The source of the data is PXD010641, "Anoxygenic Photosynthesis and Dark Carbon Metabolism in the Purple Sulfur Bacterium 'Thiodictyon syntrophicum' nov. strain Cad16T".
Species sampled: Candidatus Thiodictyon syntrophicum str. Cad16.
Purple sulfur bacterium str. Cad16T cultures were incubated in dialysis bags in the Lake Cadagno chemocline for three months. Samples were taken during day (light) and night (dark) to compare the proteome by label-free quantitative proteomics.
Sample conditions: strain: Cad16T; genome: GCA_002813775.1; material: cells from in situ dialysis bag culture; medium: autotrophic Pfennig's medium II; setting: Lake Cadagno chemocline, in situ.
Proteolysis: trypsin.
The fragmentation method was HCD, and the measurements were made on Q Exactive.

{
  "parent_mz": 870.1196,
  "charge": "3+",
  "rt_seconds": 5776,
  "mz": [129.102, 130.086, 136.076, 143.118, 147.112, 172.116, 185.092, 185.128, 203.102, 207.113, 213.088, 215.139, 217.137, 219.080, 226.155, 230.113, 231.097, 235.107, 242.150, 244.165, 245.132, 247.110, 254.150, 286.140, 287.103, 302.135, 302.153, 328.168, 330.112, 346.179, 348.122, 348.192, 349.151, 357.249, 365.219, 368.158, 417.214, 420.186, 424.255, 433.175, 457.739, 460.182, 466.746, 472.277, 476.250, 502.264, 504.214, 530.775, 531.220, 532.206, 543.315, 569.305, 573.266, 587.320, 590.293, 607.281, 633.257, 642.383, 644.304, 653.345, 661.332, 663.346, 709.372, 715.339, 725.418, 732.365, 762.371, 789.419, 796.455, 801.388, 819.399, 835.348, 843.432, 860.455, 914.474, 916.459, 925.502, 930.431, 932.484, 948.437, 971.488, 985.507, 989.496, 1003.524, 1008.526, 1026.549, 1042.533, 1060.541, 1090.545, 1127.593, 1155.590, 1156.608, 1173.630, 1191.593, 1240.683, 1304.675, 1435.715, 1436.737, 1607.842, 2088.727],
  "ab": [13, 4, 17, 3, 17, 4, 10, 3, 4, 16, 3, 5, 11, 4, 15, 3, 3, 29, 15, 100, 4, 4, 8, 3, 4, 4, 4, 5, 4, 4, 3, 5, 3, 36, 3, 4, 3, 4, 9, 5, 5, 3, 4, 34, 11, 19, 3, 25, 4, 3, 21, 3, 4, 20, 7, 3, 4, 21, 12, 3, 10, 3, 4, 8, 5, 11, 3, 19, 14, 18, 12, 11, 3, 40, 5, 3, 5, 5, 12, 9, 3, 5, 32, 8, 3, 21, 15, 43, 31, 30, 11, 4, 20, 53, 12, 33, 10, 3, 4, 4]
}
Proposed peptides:
#1 YALQNAASIAGLMITTEAM[Oxidation]VADLPK	99%
Mass error: +3.1 ppm; Protein's organism: Candidatus Thiodictyon; Order not shown by the fragments: Y1-A2
Assigned peaks: 129.10 y1-H2O, 130.09 y1-NH3, 136.08 immonium Y, 147.11 y1, 185.09 int. TT-H2O, 185.13 int. AL, 203.10 int. TT, 207.11 a2, 213.09 int. TE-H2O, 215.14 int. IT, 217.14 int. LM-CO, 219.08 int. AM[Oxidation], 226.16 y2-H2O, 230.11 int. AAS, 231.10 int. TE, 235.11 b2, 242.15 int. LQ, 244.17 y2, 245.13 int. LM, 247.11 int. M[Oxidation]V, 286.14 int. VAD, 302.14 int. TEA, 302.15 int. GLM, 328.17 int. MIT-H2O, 330.11 int. EAM[Oxidation]-H2O, 346.18 int. MIT, 348.12 int. EAM[Oxidation], 348.19 b3, 357.25 y3, 433.18 int. M[Oxidation]VAD, 472.28 y4, 476.25 b4, 543.32 y5, 573.27 b5-NH3, 590.29 b5, 642.38 y6, 644.30 b6-NH3, 661.33 b6, 715.34 b7-NH3, 725.42 y7-CH4SO, 732.37 b7, 789.42 y7, 796.46 y8-CH4SO, 801.39 b8-H2O, 819.40 b8, 843.43 y8-NH3, 860.46 y8, 914.47 b9-H2O, 925.50 y9-CH4SO, 932.48 b9, 971.49 y9-H2O, 985.51 b10-H2O, 989.50 y9, 1003.52 b10, 1026.55 y10-CH4SO, 1042.53 b11-H2O, 1060.54 b11, 1090.55 y10, 1127.59 y11-CH4SO, 1156.61 b12-NH3, 1173.63 b12, 1191.59 y11, 1240.68 y12-CH4SO, 1304.68 b13, 1435.72 y13